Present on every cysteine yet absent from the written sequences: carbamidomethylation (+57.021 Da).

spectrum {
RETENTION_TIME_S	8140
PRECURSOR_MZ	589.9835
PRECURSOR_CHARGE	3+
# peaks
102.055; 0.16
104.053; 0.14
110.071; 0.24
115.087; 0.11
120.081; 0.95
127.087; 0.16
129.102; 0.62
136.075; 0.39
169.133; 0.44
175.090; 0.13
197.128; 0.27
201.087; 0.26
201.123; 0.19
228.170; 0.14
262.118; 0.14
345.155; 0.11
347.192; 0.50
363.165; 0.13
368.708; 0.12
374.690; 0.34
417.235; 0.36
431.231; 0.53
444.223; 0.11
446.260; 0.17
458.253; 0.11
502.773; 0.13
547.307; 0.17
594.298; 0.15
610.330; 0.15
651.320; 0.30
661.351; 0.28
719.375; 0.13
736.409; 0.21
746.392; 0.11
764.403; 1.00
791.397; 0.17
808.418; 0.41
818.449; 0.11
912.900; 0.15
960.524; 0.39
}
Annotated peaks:
347.192 y3
446.260 y4
547.307 y5
661.351 y6
808.418 y7
502.773 y9++
594.298 b6
651.320 b7
764.403 b8
431.231 b9++
960.524 b10
201.087 y2-H2O
791.397 y7-NH3
818.449 y15-H2O++
746.392 b8-H2O
736.409 a8
169.133 internal PV-CO
197.128 internal PV
201.123 internal TV
228.170 internal VK
262.118 internal FN
345.155 internal FNT-H2O
363.165 internal FNT
102.055 Imm-E
110.071 Imm-H
120.081 Imm-F
Suggested sequence: GGQTHLGLPVFNTVKEA
Assignment confidence: high, 99%
Mods: none
Error: -1.6 ppm
Cleavages seen: 9 of 16
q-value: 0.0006
From protein: Succinate--CoA ligase [ADP/GDP-forming] subunit alpha, mitochondrial (SUCLG1, P53597)
Organism: Homo sapiens
Observed mass: 1766.929 Da

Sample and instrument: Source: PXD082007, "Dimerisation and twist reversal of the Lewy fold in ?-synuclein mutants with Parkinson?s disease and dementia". Species sampled: Homo sapiens. Sample details: material: brain; extract: sarkosyl-insoluble fraction; method: label-free LC-MS/MS, Q Exactive Plus. Digested with trypsin. Fragmentation: HCD.